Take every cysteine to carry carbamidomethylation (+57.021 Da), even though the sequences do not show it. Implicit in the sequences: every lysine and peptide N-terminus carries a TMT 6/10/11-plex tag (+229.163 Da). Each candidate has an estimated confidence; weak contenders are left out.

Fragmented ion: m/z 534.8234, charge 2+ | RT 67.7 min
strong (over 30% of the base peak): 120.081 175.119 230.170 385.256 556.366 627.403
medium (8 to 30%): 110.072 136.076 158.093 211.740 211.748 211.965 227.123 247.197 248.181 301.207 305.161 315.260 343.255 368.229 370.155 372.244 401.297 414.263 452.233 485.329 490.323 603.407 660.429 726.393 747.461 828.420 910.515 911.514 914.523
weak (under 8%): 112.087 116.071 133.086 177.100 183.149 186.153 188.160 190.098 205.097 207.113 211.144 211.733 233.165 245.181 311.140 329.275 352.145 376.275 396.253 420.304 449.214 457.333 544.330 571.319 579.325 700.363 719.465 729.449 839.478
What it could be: {"LFLGSFR": "confident"}
Monoisotopic mass: 1067.6331 Da | Error: -0.8 ppm | Matched intensity: 43% | Protein: NADPH-dependent 7-cyano-7-deazaguanine reductase (queF, Q8GJN6) | Measured neutral mass: 1067.632 Da
Peak annotations:
112.087,imm. R-NH3
120.081,imm. F
158.093,y1-NH3
175.119,y1
230.170,whole tag
305.161,y2-NH3
315.260,a1
343.255,b1
449.214,y4-NH3
490.323,b2
579.325,y5
603.407,b3
660.429,b4
719.465,a5
726.393,y6
729.449,b5-H2O
747.461,b5
Probable second peptide in the scan: AAIAAFGAEADPLR, charge 3, m/z 534.63; its peaks: b2 372.244, y3 385.256, b3 485.329, b4 556.366, y5 571.319, b5 627.403, y6 700.363, y8 828.420

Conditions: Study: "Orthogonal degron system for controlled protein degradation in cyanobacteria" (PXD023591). The material is from Synechococcus elongatus PCC 7942 = FACHB-805. Acetone precipitation, TFE-assisted reduction/alkylation, trypsin/LysC digestion, C18 StageTip cleanup, TMT labelling and pooling; nanoLC C18 125-min gradient on Q Exactive HF-X, top-15 HCD DDA. Recorded for this sample: strain: PCC 7942; method: TMT labelling, nanoLC-MS/MS Q Exactive HF-X, HCD DDA; mixed conditions: uninduced, 2 h induced, 4 h induced degron system (3 replicates each). Enzyme: trypsin.